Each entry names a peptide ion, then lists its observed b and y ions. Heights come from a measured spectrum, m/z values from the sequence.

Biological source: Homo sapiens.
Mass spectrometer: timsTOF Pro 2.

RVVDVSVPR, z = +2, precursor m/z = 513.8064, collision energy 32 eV
458.272 581 = y4
470.272 999 = b4
557.341 500 = y5
656.373 467 = b6
755.441 450 = b7
771.436 459 = y7
852.494 786 = b8
870.504 377 = y8

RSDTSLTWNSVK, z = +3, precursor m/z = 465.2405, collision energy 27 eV
274.127 609 = b5²⁺
333.213 597 = y3
359.167 603 = b3
447.256 372 = y4
460.215 360 = b4
518.277 457 = y9²⁺
531.254 140 = b9²⁺
547.247 999 = b5
619.307 311 = y11²⁺
633.336 597 = y5
660.331 323 = b6
734.383 926 = y6
761.379 177 = b7
847.467 305 = y7
947.458 274 = b8

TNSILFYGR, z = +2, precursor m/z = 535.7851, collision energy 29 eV
395.204 455 = y3
416.214 392 = b4
529.298 291 = b5
542.272 809 = y4
655.356 455 = y5
768.440 436 = y6
855.472 999 = y7
969.515 285 = y8

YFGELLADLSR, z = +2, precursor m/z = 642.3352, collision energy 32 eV
311.139 219 = b2
368.160 194 = b3
375.235 191 = y3
490.262 199 = y4
497.203 292 = b4
561.299 561 = y5
610.287 227 = b5
674.383 379 = y6
723.371 118 = b6
787.467 483 = y7
916.510 168 = y8
973.531 999 = y9
1120.600 191 = y10

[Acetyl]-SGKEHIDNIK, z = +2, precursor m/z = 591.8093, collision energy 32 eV
374.240 527 = y3
444.209 459 = b4
489.267 322 = y4
581.268 513 = b5
602.351 240 = y5
694.352 540 = b6
739.410 999 = y6
809.379 329 = b7
923.422 342 = b8
1036.506 164 = b9

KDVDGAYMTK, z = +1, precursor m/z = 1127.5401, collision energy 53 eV
343.198 798 = b3
379.201 467 = y3
515.246 508 = b5
542.264 435 = y4
586.283 411 = b6
613.301 193 = y5
670.323 999 = y6
749.346 483 = b7
785.350 306 = y7
880.387 596 = b8
884.418 306 = y8
981.435 491 = b9
999.445 81 = y9

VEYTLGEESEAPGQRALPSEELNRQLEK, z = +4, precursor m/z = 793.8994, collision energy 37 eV
229.118 693 = b2
392.182 715 = b3
493.229 272 = b4
606.313 806 = b5
671.852 999 = y11²⁺
728.394 500 = y12²⁺
792.377 749 = b7
983.029 726 = y17²⁺
1008.452 579 = b9
1018.548 556 = y18²⁺
1083.069 693 = y19²⁺
1126.585 931 = y20²⁺
1284.138 863 = y23²⁺

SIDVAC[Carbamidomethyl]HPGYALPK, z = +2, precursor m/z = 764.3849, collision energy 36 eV
244.166 643 = y2
316.150 356 = b3
357.250 310 = y3
486.256 241 = b5
646.286 643 = b6
648.372 287 = y6
745.424 999 = y7
783.345 700 = b7
882.483 815 = y8
1042.514 494 = y9
1100.483 700 = b10
1113.551 368 = y10
1171.520 471 = b11
1284.604 241 = b12

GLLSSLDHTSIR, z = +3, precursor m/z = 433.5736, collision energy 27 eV
307.174 470 = y5²⁺
375.235 147 = y3
412.219 491 = b8²⁺
458.261 606 = b5
464.746 279 = y8²⁺
476.283 508 = y4
508.262 491 = y9²⁺
564.804 420 = y10²⁺
613.342 568 = y5
728.369 999 = y6
823.431 120 = b8
841.453 459 = y7
928.485 164 = y8
1015.517 273 = y9